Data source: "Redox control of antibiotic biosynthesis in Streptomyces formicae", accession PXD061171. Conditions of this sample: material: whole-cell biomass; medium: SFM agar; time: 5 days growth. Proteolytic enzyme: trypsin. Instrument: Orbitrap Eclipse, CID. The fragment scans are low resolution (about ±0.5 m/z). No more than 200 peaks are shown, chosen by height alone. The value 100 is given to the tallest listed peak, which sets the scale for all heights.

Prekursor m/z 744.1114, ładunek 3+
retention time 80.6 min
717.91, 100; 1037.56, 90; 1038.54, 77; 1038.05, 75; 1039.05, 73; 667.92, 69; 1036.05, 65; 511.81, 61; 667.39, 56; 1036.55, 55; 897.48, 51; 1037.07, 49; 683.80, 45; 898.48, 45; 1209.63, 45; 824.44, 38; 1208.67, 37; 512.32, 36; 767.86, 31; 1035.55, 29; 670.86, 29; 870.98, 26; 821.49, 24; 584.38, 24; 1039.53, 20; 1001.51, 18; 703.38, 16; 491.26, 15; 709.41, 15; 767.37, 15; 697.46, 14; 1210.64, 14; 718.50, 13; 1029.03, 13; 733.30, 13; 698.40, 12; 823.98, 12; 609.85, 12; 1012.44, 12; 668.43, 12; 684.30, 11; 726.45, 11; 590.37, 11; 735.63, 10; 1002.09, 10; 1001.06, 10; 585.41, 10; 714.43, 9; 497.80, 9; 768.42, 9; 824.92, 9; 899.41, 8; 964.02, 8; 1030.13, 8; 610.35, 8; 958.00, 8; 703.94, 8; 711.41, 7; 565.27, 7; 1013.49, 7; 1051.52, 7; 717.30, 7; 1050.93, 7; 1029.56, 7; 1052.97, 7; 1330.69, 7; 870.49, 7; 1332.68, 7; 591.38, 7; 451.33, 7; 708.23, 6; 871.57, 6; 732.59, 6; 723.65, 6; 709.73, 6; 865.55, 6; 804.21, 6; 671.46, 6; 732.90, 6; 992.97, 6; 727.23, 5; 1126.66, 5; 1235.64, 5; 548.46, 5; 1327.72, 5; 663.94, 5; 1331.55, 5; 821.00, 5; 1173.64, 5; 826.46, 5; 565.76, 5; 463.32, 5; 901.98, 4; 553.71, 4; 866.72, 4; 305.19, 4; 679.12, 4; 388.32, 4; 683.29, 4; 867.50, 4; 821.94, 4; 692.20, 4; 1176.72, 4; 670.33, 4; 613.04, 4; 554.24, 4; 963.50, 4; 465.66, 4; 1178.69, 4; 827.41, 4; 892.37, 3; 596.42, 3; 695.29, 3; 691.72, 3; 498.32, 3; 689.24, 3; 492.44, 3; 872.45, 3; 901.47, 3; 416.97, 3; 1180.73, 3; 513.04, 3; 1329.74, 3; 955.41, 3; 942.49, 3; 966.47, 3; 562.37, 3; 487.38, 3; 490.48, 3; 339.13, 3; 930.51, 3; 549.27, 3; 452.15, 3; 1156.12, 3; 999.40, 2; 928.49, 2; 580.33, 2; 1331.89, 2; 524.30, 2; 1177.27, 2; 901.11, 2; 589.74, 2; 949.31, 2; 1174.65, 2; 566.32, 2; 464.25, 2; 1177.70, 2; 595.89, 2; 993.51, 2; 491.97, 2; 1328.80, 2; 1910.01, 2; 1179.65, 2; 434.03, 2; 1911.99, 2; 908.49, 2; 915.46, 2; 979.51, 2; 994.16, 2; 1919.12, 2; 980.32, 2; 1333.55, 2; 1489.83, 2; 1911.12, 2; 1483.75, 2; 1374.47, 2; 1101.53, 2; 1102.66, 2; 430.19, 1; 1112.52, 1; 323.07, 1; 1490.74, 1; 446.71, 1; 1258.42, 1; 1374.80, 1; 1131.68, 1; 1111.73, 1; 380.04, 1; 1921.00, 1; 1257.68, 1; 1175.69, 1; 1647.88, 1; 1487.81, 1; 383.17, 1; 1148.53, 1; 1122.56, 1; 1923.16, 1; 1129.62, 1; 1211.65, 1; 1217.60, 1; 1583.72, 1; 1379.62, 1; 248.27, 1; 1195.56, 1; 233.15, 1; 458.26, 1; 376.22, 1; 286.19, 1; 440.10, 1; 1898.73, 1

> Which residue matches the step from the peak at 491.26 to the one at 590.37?
Between the peaks lies a gap of 99.11, matching valine (V), for which the residue mass is 99.07.

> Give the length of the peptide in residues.
15 residues in total.

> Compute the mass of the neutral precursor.
2229.312 Da, where the mass equals 3 times (m/z − 1.00728).

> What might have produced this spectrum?
1. [+304.2071]-WVK[+304.2071]PVDAELPGLAAR 99%

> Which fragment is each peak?
* 463.32 = a(1)
* 487.38 = y(5)
* 491.26 = b(1)
* 497.80 = y(10)-H2O++
* 511.81 = b(3)++
* 562.37 = a(2)
* 584.38 = y(6)
* 585.41 = y(6) 13C
* 590.37 = b(2)
* 609.85 = b(5)++
* 667.39 = b(6)++
* 697.46 = y(7)
* 703.38 = b(7)++
* 767.86 = b(8)++
* 821.00 = y(13)++
* 824.44 = b(9)++
* 826.46 = y(8)
* 870.98 = y(14)++
* 897.48 = y(9)
* 901.11 = b(11)++
* 1012.44 = y(10)
* 1013.49 = y(10) 13C
* 1029.03 = b(14)++
* 1208.67 = y(12)

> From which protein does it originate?
1-deoxy-D-xylulose-5-phosphate synthase (dxs, A0A291QKB6), residues 535 to 549.